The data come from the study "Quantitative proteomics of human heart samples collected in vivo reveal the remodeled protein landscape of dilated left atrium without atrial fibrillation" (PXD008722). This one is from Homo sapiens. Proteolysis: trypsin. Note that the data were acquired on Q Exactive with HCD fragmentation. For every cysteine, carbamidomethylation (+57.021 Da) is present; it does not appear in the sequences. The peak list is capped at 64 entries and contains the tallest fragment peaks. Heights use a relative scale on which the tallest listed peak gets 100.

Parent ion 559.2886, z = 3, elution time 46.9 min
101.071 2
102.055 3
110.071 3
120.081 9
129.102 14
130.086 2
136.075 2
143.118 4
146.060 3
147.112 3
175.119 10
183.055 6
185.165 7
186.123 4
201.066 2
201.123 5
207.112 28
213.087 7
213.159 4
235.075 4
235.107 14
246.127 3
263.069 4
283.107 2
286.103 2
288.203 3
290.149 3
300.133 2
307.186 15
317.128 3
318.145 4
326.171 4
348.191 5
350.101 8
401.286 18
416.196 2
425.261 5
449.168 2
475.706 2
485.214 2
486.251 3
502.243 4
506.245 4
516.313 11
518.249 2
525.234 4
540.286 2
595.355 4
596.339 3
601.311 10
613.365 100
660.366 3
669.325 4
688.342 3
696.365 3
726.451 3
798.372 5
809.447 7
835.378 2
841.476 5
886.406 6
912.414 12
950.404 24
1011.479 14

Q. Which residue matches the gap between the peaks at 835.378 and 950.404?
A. The gap amounts to 115.026; the matching residue is aspartate (D) at residue mass 115.027.

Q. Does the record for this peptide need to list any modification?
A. Yes, record oxidation on M8.

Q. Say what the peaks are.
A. y1 +R at 175.119, y2 +L at 288.203, y3 +I at 401.286, y4 +D at 516.313, y5 +P at 613.365, y5^2 at 307.186, y6 +I at 726.451, y7 +D at 841.476, b2 +GK at 186.123, b5 +GMQ at 502.243, b6 +V at 601.311, b7 +S at 688.342, b8 +M(ox) at 835.378, b9 +D at 950.404, b9^2 at 475.706, y5-18 at 595.355, y5-17 at 596.339, b5-17 at 485.214, b9-64 at 886.406, PD internal at 213.087, SM(ox) internal at 235.075, M(ox)D internal at 263.069, GMQ internal at 317.128, DIP internal at 326.171, SM(ox)D internal at 350.101, GMQV internal at 416.196, VSM(ox)D internal at 449.168, imm. Q at 101.071

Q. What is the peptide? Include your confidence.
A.
* GKGMQVSM(ox)DIPDILR [99%]

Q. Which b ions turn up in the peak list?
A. b2, b5, b6, b7, b8 and b9.

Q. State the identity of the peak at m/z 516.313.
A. mz=516.313; ion=y4; description=the last 4 residues (DILR), charge 1+

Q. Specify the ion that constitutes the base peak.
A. m/z 613.365 is identified as y5, representing the last 5 residues (PDILR), charge 1+.